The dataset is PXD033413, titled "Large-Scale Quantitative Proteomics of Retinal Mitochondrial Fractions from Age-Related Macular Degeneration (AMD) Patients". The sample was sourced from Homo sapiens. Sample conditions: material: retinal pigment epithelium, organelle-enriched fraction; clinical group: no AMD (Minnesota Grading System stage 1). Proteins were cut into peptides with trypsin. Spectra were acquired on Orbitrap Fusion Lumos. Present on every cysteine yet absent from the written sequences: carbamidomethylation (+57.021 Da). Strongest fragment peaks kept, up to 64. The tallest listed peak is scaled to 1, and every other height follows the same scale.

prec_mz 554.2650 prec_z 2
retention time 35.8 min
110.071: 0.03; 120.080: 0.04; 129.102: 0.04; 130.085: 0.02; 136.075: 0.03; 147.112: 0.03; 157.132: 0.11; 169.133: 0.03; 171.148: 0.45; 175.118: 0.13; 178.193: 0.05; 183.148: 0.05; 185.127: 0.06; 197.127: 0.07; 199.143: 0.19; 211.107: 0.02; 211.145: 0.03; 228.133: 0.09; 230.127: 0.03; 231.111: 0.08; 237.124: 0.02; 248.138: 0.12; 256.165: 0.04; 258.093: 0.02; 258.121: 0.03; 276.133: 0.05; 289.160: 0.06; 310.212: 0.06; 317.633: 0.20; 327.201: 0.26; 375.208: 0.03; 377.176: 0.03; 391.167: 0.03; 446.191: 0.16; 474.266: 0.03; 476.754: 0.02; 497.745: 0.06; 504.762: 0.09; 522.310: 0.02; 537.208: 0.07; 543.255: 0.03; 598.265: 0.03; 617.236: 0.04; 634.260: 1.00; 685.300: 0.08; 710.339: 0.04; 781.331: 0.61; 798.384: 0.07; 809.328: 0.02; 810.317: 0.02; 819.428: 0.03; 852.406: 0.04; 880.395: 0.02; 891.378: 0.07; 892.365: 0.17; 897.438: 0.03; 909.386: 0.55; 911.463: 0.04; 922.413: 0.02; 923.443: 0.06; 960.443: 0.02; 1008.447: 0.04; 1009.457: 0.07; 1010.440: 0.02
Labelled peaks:
120.080  immonium F
171.148  a(2)
175.118  y(1)
199.143  b(2)
228.133  internal VQ
248.138  internal QF-CO
276.133  internal QF
317.633  y(5)²⁺
327.201  b(3)
377.176  y(3)
391.167  y(6)²⁺
446.191  y(7)-H2O²⁺
474.266  b(4)
537.208  y(4)
617.236  y(5)-NH3
634.260  y(5)
781.331  y(6)
891.378  y(7)-H2O
892.365  y(7)-NH3
909.386  y(7)
1008.447  y(8)
Ranked matches: {"VVQFPCSDR": "99%"}
Modified residues: only the fixed ones
Error: -2.2 ppm
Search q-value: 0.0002
From protein: Retinoid isomerohydrolase (RPE65, Q16518)
Organism: Homo sapiens
Observed mass: 1106.515 Da
Termini: one end was not made by the enzyme